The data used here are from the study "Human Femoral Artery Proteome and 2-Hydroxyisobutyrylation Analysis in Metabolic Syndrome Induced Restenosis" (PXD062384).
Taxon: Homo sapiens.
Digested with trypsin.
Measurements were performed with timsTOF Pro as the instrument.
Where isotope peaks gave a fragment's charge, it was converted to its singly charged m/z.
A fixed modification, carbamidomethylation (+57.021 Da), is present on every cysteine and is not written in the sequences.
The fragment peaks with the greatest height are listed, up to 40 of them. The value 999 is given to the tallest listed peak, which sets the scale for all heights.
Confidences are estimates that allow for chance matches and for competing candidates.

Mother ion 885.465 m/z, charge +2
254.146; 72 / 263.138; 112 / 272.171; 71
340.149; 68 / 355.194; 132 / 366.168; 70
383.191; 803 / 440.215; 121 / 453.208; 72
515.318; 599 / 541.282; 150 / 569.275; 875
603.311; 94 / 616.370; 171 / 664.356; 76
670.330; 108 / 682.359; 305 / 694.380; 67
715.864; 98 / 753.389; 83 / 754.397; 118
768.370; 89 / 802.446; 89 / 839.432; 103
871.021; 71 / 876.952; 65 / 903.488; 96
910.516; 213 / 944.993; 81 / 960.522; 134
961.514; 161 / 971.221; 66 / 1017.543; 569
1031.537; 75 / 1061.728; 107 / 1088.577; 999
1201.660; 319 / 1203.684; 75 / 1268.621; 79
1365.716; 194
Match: [Delta:H(2)C(2)]-NLEWIAGGTWTPSALK (confidence 90%)
PTMs: an acetaldehyde adduct on the N-terminus
Theoretical neutral mass: 1768.9148 Da
Peak identities: 254.146 -> b2; 355.194 -> a3; 366.168 -> b3-17; 383.191 -> b3; 515.318 -> y5; 541.282 -> a4; 569.275 -> b4; 616.370 -> y6; 664.356 -> b5-18; 682.359 -> b5; 694.380 -> y13^2; 753.389 -> b6; 802.446 -> y7; 876.952 -> parent-17^2; 903.488 -> y8; 960.522 -> y9; 1017.543 -> y10; 1088.577 -> y11; 1201.660 -> y12